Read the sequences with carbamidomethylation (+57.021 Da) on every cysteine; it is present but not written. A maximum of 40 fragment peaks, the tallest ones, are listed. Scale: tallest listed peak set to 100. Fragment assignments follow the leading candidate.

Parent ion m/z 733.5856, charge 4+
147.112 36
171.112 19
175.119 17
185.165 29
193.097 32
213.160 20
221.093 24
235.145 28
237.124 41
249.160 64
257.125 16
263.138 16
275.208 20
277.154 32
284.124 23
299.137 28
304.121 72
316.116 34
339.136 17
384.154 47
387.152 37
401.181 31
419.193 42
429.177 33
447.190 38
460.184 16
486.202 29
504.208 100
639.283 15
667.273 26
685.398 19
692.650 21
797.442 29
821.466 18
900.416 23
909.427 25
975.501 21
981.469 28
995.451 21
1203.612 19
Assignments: 147.112 y1 | 275.208 y2 | 797.442 y6 | 909.427 y15^2 | 284.124 b3 | 447.190 b4 | 504.208 b5 | 667.273 b6 | 900.416 y15-H2O^2 | 429.177 b4-H2O | 486.202 b5-H2O | 419.193 a4 | 384.154 internal YGY
Assignment: (-17.03)-QATYGYYLGNPTEFQDTSDHHTFKK
P(correct): 0.90
Not ruled out: none
Mods: cyclisation to pyroglutamate on the N-terminus; Calculated monoisotopic mass: 2930.3148 Da; Explained intensity: 39%; Bond coverage: 8 of 24; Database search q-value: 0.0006; Observed mass: 2930.313 Da; Residues whose order the peaks leave open: Q1-T3, Y7-N10, P11-D19, H20-F23

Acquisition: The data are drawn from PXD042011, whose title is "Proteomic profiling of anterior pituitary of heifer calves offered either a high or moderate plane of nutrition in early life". The sample analysed here came from Bos taurus. The digest was prepared with trypsin. Acquisition: HCD on Q Exactive HF.